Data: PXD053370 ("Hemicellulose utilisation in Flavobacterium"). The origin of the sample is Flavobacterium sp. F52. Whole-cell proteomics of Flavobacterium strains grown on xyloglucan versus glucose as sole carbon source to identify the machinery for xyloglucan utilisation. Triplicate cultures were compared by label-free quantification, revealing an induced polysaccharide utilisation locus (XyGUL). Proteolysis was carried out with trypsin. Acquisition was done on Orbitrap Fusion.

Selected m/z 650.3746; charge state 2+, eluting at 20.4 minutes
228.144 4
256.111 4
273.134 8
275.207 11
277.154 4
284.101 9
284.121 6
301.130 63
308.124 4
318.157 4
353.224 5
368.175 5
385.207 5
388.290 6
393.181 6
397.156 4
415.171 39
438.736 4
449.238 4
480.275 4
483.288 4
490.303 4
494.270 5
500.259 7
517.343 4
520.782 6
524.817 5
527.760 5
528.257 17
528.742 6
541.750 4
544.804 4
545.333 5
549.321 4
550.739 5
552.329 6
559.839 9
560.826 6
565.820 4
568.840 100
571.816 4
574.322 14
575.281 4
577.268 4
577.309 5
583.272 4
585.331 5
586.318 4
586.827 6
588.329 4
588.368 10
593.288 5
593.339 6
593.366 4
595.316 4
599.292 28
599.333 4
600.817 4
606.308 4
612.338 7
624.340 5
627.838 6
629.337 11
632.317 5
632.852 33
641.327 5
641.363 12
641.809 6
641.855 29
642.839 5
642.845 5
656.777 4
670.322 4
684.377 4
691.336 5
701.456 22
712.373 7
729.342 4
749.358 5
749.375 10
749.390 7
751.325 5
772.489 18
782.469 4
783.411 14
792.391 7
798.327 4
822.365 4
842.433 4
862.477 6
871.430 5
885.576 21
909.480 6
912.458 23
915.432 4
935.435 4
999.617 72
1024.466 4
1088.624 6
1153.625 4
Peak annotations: 275.207 is y2, 388.290 is y3, 517.343 is y4, 588.368 is y5, 701.456 is y6, 772.489 is y7, 885.576 is y8, 999.617 is y9, 568.840 is y10++, 301.130 is b2, 415.171 is b3, 528.257 is b4, 599.292 is b5, 712.373 is b6, 783.411 is b7, 912.458 is b8, 1153.625 is b10, 559.839 is y10-H2O++, 397.156 is b3-H2O, 273.134 is a2, 500.259 is a4, 684.377 is a6, 641.363 is parent-H2O++, 641.855 is parent-NH3++, 385.207 is int ALAE
Top hit: YHNLALAELKK [confident, 99%]
PTMs: none
Calculated monoisotopic mass: 1298.7347 Da
Error: -0.0 ppm
Share of listed intensity explained: 57%
Order taken from the database: none